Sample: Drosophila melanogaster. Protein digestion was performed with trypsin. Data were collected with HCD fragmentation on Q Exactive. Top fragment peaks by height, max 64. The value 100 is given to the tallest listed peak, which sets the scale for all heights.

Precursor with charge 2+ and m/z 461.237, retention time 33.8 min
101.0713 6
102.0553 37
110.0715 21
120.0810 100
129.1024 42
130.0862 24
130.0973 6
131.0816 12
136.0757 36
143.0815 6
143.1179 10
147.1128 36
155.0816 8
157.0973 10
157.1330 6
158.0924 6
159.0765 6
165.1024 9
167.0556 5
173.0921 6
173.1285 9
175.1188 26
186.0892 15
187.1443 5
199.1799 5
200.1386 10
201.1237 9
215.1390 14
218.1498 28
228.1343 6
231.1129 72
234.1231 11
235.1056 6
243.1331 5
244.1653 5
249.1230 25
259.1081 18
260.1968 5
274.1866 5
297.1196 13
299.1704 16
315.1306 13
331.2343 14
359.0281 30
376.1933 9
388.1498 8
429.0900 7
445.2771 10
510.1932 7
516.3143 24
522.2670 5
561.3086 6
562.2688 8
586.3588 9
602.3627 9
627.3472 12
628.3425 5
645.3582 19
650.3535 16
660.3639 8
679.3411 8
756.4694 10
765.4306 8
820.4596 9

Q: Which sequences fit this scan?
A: EFEANLAK
Assignment confidence: 99%
Could also be: none close

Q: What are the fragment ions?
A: 120.0810 = imm(F) | 129.1024 = y1-H2O | 102.0553 = a1 | 147.1128 = y1 | 218.1498 = y2 | 249.1230 = a2 | 516.3143 = y5 | 130.0862 = y1-NH3 | 645.3582 = y6 | 259.1081 = b2-H2O | 299.1704 = int. ANL | 331.2343 = y3 | 315.1306 = int. EAN | 297.1196 = int. EAN-H2O | 627.3472 = y6-H2O | 200.1386 = y2-H2O | 445.2771 = y4 | 201.1237 = y2-NH3 | 388.1498 = b3-H2O

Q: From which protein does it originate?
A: Probable aminoacyl tRNA synthase complex-interacting multifunctional protein 2 (AIMP2, Q9VUR3), residues 184 to 191; it is shared, with other genes numbering 2.

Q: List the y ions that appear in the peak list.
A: y1, y2, y3, y4, y5 and y6.

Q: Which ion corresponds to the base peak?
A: You are looking at imm(F) at m/z 120.0810, which corresponds to the immonium ion of phenylalanine.

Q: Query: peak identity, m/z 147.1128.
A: The peak at m/z 147.1128 comes from y1, that is, the last residue (K), charge 1+.